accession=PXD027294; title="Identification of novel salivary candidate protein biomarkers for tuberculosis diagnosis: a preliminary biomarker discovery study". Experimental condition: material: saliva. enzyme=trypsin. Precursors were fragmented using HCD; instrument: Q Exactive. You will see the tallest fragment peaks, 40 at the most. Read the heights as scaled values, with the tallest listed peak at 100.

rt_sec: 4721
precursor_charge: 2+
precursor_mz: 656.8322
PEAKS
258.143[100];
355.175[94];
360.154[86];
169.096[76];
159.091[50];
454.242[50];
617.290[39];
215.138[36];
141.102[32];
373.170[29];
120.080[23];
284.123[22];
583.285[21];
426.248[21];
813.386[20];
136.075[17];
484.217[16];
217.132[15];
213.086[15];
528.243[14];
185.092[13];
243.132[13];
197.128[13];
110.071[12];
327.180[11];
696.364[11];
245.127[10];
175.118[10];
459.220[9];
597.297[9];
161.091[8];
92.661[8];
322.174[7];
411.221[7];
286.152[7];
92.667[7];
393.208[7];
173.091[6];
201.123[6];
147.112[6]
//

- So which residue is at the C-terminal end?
  It is alanine (A).

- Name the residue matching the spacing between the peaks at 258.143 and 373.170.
  Gap of 115.027 observed, consistent with residue mass 115.027 for aspartate (D).

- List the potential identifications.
  EIPAWVPFDPAA
Estimated confidence: 99%

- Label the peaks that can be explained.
  120.080 (imm F), 159.091 (imm W), 161.091 (y2), 215.138 (a2), 243.132 (b2), 258.143 (y3), 284.123 (DPA internal), 322.174 (b3-H2O), 355.175 (PAW internal), 360.154 (PFD internal), 373.170 (y4), 393.208 (b4-H2O), 411.221 (b4), 454.242 (PAWV internal), 459.220 (VPFD internal), 528.243 (PFDPA internal), 597.297 (b5), 617.290 (y6), 696.364 (b6)

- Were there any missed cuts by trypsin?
  No site was missed.

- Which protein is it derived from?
  Zinc-alpha-2-glycoprotein (AZGP1, P25311), residues 150 to 161.

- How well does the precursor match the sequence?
  Expected m/z 656.8322; deviation -0.1 ppm.